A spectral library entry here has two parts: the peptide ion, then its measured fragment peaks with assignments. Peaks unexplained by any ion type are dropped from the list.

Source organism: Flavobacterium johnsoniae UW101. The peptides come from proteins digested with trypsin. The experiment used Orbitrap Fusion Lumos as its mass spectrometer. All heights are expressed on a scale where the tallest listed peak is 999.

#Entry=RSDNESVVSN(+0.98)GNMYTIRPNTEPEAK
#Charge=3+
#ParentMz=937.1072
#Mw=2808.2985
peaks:
[1184.039, 999] b21^2+i;[1089.481, 695] b10;[444.246, 675] y4;[1183.538, 555] b21^2;[218.150, 491] y2
[1296.587, 365] b23^2;[788.354, 308] b7;[887.422, 269] b8;[359.168, 230] b3;[1175.528, 226] b21-NH3^2+i
[931.434, 225] precursor-NH3^3;[227.103, 160] int EP;[962.943, 146] b17^2;[689.281, 141] b6;[1175.030, 130] b21-NH3^2
[760.360, 129] a7;[974.454, 126] b9;[1261.556, 115] b12+i;[885.431, 110] y8;[298.141, 108] int PEA
[1332.106, 104] b24^2;[1255.675, 101] y11;[200.139, 99] y2-H2O;[1041.527, 97] y9;[1260.543, 96] b12
[1146.510, 90] b11;[696.300, 79] b13^2;[1072.454, 79] b10-NH3
Match probability: 99%

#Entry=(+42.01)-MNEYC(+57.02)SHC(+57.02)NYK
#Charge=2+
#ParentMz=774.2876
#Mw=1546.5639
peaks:
[968.370, 999] y7;[1131.432, 797] y8;[288.101, 722] b2;[417.144, 717] b3;[808.341, 631] y6
[584.249, 609] y4;[721.308, 470] y5;[1260.473, 416] y9;[260.106, 301] a2;[147.112, 300] y1
[424.219, 289] y3;[310.176, 288] y2;[136.075, 274] imm(Y);[389.149, 243] a3;[1242.463, 218] y9-H2O
[951.341, 216] y7-NH3;[580.206, 191] b4;[1114.399, 145] y8-NH3;[130.086, 129] y1-NH3;[1113.419, 125] y8-H2O
[552.211, 115] a4;[1374.528, 113] y10;[275.081, 101] int C(+57.02)N;[567.222, 90] y4-NH3;[964.327, 85] b7
[566.221, 83] y8^2;[765.777, 78] precursor-NH3^2;[1238.398, 78] b9;[385.128, 77] int C(+57.02)SH;[936.333, 73] a7
[400.114, 73] b3-NH3;[563.182, 72] b4-NH3;[499.175, 69] int SHC(+57.02)N
Match probability: 85%

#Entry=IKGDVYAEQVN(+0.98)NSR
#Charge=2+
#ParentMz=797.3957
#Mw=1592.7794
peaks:
[1352.604, 999] y12;[1081.489, 631] y9;[918.427, 480] y8;[376.193, 325] y3;[741.357, 321] y13^2+i
[1180.561, 235] y10;[740.857, 196] y13^2;[491.220, 175] y4;[847.391, 167] y7;[414.234, 149] b4
[718.348, 139] y6;[262.151, 103] y2;[242.185, 99] b2;[301.150, 96] int KGD;[428.214, 95] int AEQV
[400.217, 85] int KGDV;[1296.586, 83] y11+i;[1295.573, 81] y11;[272.123, 78] int GDV;[1335.587, 72] y12-NH3
[590.287, 69] y5;[1277.582, 63] y11-H2O;[175.118, 62] y1;[329.145, 62] int AEQ;[158.093, 51] y1-NH3
[136.075, 44] imm(Y)
Match probability: 98%